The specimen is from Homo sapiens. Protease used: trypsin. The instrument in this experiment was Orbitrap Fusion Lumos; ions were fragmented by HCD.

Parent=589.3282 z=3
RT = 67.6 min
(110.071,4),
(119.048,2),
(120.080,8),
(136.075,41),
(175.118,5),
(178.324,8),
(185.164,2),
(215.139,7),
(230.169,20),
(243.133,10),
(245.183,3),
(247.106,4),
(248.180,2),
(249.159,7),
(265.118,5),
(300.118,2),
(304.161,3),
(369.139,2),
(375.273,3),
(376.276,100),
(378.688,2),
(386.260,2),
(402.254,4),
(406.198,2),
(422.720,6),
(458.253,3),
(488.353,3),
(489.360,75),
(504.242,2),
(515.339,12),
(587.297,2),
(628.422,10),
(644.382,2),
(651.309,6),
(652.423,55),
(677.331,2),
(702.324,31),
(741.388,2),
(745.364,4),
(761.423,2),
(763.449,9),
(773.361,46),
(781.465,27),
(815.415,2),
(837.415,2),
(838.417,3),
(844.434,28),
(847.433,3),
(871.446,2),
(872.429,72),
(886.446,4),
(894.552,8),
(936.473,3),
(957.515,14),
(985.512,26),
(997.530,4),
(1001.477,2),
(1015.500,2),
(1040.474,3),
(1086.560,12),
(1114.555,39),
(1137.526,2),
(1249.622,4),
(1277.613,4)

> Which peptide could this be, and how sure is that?
GMLREDAVLEYLK(tmt) - confident, 99%

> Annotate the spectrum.
- Imm-Y, 136.075
- int(LE-CO), 215.139
- tag ion, 230.169
- int(LE), 243.133
- y2++, 245.183
- y1, 376.276
- int(LEY), 406.198
- b4, 458.253
- y2, 489.360
- b5, 587.297
- y3, 652.423
- b6, 702.324
- a7, 745.364
- y4-H2O, 763.449
- b7, 773.361
- y4, 781.465
- a8, 844.434
- b8, 872.429
- y5, 894.552
- a9, 957.515
- b9, 985.512
- a10, 1086.560
- b10, 1114.555
- a11, 1249.622
- b11, 1277.613

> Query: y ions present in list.
y1, y2, y3, y4 and y5.